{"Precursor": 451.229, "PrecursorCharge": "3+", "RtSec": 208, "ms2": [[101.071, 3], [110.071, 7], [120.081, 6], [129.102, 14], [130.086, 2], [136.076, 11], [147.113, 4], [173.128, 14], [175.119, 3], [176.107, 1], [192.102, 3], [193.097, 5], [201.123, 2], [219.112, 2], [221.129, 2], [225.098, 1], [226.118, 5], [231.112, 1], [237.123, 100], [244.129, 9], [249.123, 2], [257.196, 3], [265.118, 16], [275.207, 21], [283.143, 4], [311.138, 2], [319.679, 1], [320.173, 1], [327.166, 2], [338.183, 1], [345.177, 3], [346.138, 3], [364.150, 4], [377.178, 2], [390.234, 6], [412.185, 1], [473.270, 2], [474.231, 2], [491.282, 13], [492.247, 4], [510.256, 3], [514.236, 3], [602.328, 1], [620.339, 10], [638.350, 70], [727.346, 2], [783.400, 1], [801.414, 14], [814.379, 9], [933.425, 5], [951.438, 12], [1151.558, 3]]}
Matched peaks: {"175.119": "y1", "377.178": "y3", "514.236": "y4", "727.346": "y6", "814.379": "y7", "951.438": "y8", "1151.558": "y10", "201.123": "b2", "933.425": "y8-H2O", "173.128": "a2", "110.071": "imm(H)"}
Interpretation: SLSIHSNVHSDR - near certain
Chemical formula: C55H90N20O20
Intensity explained: 15%
Bonds covered: 7 of 11
Measured neutral mass: 1350.665 Da

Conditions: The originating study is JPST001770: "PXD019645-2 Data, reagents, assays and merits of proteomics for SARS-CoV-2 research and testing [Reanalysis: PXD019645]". The study provides deep-scale proteomes of cell lines used in SARS-CoV-2 research (Calu-3, Caco-2, ACE2-transfected A549 and Vero E6) and follows proteome changes in Vero E6 cells on viral infection. It also builds spectral libraries for DIA and PRM assays of SARS-CoV-2 proteins. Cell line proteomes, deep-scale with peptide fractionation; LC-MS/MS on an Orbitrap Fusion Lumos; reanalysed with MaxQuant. Enzyme used for proteolysis: trypsin. Mass spectrometer: Orbitrap Fusion Lumos.